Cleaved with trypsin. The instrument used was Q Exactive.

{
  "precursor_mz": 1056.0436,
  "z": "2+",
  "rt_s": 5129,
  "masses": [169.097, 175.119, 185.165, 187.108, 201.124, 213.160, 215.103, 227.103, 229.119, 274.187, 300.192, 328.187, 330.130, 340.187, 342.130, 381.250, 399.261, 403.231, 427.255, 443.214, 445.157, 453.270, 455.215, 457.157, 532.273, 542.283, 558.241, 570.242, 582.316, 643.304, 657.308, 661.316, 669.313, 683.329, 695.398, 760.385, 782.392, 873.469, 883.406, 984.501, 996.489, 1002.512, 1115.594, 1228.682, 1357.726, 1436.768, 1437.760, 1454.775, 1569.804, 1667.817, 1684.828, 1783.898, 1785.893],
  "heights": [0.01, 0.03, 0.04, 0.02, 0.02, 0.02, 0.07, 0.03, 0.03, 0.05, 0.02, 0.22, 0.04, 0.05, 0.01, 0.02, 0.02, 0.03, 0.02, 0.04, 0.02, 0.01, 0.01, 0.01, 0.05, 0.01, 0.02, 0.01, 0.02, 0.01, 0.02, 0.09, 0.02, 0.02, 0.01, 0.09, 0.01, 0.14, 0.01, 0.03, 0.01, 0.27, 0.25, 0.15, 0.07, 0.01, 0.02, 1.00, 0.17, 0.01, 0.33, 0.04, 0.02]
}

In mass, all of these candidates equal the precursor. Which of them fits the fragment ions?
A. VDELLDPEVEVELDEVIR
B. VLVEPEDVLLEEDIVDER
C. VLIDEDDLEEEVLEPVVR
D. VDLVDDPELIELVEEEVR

Answer: D, VDLVDDPELIELVEEEVR. Matched b and y ions: 4 for A, 3 for B, 3 for C and 22 for D.

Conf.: high
Interpreted peaks: 175.119 is y(1); 185.165 is internal LV-CO; 187.108 is a(2); 201.124 is internal DL-CO; 213.160 is internal LV; 215.103 is b(2); 227.103 is internal PE; 229.119 is internal DL; 274.187 is y(2); 300.192 is a(3); 328.187 is b(3); 330.130 is internal VDD; 340.187 is internal PEL; 342.130 is internal DPE; 399.261 is a(4); 403.231 is y(3); 427.255 is b(4); 443.214 is internal DLVD; 453.270 is internal PELI; 455.215 is internal DPEL; 457.157 is internal DDPE; 532.273 is y(4); 542.283 is b(5); 582.316 is internal PELIE; 643.304 is y(5)-H2O; 657.308 is b(6); 661.316 is y(5); 695.398 is internal PELIEL; 760.385 is y(6); 873.469 is y(7); 883.406 is b(8); 984.501 is y(8)-H2O; 996.489 is b(9); 1002.512 is y(8); 1115.594 is y(9); 1228.682 is y(10); 1357.726 is y(11); 1436.768 is y(12)-H2O; 1437.760 is y(12)-NH3; 1454.775 is y(12); 1569.804 is y(13); 1667.817 is y(14)-NH3; 1684.828 is y(14); 1783.898 is y(15)